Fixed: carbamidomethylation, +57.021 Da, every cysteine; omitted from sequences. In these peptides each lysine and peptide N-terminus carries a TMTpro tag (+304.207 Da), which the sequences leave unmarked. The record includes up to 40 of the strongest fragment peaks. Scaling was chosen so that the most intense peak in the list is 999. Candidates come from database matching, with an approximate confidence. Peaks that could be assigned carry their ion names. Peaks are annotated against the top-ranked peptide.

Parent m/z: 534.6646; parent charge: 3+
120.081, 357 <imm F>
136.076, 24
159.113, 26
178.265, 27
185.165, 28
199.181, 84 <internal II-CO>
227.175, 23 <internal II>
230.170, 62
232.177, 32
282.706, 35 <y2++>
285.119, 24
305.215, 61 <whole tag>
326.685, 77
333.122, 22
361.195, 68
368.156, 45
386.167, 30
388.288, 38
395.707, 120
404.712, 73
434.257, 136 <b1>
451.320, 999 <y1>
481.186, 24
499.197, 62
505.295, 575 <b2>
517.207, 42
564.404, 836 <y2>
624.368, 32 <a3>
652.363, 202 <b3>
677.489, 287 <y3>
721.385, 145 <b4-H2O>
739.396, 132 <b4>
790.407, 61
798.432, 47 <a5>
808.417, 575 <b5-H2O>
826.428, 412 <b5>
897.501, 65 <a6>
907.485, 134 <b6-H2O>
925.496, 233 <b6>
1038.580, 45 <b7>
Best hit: EAFSSVIIK (prob. 0.99)
Error: +2.1 ppm
Protein's organism: Mus musculus
Residues the ladder does not order: none

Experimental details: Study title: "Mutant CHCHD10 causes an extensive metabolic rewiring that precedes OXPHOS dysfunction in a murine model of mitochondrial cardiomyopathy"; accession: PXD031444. The material is from Mus musculus. Conditions of this sample: material: heart. The proteins had been digested by trypsin. Measured on Orbitrap Fusion Lumos (HCD).